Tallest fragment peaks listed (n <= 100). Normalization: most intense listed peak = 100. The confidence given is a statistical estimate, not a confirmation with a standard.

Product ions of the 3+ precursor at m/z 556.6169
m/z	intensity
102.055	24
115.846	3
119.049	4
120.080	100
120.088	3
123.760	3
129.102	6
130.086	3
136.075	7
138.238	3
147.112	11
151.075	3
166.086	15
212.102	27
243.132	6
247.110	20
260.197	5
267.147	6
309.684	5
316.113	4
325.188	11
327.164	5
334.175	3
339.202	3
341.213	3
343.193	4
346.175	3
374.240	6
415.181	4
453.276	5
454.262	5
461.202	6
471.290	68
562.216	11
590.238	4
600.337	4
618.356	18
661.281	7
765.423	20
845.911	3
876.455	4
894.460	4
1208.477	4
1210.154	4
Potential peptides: {"VM[+15.9949]VDEALEFFPNLK": 0.99}
Error: +0.7 ppm
Matched intensity: 79%
Cleavages seen: 12 of 13
From protein: AMP-dependent synthetase/ligase domain-containing protein (DDB_G0284963, Q54NV9)
Location: 143-156
Peak labels: imm F at 120.080, y4 at 471.290, int(PN) at 212.102, imm E at 102.055, b2 at 247.110, y6 at 765.423, y5 at 618.356, y1 at 147.112, b6 at 661.281, y1-H2O at 129.102, b4 at 461.202, y3 at 374.240, int(LE) at 243.132, y4-NH3 at 454.262, y4-H2O at 453.276, y5++ at 309.684, y2 at 260.197, int(DEA) at 316.113, y7 at 894.460, int(VDEA) at 415.181, y7-H2O at 876.455, b5 at 590.238, b3 at 346.175, y1-NH3 at 130.086

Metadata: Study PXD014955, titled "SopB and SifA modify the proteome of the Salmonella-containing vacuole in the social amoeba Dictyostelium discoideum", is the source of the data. The study's record names Dictyostelium discoideum and Salmonella enterica subsp. enterica serovar Typhimurium str. 14028S. Sample conditions: fraction: gel slice 6. The protease used was trypsin. The instrument was Q Exactive, and the fragmentation method was HCD.